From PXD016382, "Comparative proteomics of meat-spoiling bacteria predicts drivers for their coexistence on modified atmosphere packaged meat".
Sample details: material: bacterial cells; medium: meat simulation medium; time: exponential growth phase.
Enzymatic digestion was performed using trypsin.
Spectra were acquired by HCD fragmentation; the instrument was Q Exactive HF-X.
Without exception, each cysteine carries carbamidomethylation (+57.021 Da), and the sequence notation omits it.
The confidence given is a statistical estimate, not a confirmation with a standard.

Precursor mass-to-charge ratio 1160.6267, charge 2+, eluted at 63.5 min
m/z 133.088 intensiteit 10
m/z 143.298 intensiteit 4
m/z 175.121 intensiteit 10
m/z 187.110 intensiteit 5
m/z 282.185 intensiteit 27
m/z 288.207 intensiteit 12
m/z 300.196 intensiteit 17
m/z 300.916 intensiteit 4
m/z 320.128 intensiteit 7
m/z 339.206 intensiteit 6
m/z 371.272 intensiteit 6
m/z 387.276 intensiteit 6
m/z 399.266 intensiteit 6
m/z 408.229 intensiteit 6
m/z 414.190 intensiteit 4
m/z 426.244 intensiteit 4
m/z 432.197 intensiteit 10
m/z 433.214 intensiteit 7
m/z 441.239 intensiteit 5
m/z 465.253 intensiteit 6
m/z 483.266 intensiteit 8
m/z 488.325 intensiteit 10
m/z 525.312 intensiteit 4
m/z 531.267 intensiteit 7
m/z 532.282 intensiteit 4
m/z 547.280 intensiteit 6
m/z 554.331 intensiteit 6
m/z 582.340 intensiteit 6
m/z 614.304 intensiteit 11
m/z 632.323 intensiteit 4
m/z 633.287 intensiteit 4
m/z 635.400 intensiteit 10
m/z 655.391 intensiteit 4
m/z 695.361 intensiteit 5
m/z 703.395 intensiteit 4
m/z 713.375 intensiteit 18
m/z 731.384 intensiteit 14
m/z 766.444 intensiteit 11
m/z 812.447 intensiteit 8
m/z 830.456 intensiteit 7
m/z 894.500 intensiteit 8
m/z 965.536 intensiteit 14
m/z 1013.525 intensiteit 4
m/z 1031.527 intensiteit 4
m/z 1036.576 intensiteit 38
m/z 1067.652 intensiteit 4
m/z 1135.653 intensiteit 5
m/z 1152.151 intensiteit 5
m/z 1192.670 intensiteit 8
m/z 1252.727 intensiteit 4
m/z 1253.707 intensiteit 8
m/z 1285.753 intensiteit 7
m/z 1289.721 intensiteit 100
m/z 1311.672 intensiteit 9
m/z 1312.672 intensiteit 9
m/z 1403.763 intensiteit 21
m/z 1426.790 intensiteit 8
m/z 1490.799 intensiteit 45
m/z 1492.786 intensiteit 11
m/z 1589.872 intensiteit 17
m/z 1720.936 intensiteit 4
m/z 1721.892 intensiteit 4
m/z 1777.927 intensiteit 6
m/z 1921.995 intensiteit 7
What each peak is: {"y1+": 175.121, "y2+": 288.207, "y3+": 387.276, "y4+": 488.325, "y5+": 635.400, "y6+": 766.444, "y7+": 894.500, "y8+": 965.536, "y9+": 1036.576, "y10+": 1135.653, "y11+": 1192.670, "y12+": 1289.721, "y13+": 1403.763, "y14+": 1490.799, "y15+": 1589.872, "y17+": 1777.927, "y19+": 1921.995, "b2+": 187.110, "b3+": 300.196, "b4+": 399.266, "b8+": 731.384, "b9+": 830.456, "b11+": 1031.527, "b3-H2O+": 282.185, "b6-H2O+": 525.312, "b8-H2O+": 713.375, "b9-H2O+": 812.447, "b11-H2O+": 1013.525, "a4+": 371.272, "a8+": 703.395, "MVSN internal": 432.197}
Top hit: VSIVGSGMVSNPGVAAQMFTVLR
ID confidence: confident, 99%
Modifications: none; Molecular formula: C101H170N28O30S2; Precursor mass error: +13.3 ppm; Matched intensity: 70%; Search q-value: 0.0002; Order not fixed by the main ion series: V1-S2, G5-S6, G7-M8
Probable co-eluting peptide: DFGIVYNSPLETGGVLIGDDIK [z=2] - b3+ 320.128, b4+ 433.214, b5+ 532.282, y5+ 547.280, y14+ 1426.790